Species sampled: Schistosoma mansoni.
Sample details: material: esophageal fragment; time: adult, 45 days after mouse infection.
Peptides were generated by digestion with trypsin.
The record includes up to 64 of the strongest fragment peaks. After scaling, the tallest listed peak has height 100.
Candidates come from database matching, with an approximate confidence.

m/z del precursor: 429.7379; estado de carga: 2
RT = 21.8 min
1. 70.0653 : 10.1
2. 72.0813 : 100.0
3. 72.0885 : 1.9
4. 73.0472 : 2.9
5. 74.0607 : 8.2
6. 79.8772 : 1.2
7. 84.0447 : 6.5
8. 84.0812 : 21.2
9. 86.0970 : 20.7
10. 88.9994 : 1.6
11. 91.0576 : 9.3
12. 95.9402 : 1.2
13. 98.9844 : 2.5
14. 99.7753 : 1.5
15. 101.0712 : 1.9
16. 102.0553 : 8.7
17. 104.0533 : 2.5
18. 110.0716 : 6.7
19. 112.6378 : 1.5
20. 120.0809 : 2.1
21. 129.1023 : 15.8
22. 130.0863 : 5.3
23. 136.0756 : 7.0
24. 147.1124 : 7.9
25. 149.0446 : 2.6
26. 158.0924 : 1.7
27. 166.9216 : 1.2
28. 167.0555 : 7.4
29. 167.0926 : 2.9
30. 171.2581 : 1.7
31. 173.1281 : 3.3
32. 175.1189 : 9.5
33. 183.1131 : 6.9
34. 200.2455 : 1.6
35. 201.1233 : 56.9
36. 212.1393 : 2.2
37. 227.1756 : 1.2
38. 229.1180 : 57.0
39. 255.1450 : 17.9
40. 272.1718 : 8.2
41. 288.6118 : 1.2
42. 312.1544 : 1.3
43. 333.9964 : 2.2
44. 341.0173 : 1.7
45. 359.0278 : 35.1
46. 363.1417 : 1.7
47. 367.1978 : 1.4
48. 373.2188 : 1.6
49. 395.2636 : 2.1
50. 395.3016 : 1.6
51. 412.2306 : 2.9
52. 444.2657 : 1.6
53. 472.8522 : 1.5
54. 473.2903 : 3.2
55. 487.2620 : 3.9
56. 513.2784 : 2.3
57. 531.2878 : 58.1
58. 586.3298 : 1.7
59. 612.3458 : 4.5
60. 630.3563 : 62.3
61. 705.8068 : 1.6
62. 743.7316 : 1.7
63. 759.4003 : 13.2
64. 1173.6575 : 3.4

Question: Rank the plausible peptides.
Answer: VEVTGTPR (0.99)

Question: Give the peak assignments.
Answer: 70.0653 [immonium P] | 72.0813 [immonium V] | 74.0607 [immonium T] | 84.0447 [immonium E-H2O] | 102.0553 [immonium E] | 158.0924 [y1-NH3+] | 175.1189 [y1+] | 201.1233 [a2+] | 229.1180 [b2+] | 255.1450 [y2-NH3+] | 272.1718 [y2+] | 373.2188 [y3+] | 412.2306 [y4-H2O+] | 513.2784 [y5-H2O+] | 531.2878 [y5+] | 612.3458 [y6-H2O+] | 630.3563 [y6+] | 759.4003 [y7+]

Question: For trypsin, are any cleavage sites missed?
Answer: None present.

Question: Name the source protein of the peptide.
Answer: Filamin-related (A0A5K4F659), residues 2584 to 2591; it is shared, with other genes numbering 2.

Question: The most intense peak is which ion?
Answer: That's immonium V at m/z 72.0813, in other words the immonium ion of valine.

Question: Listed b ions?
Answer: b2.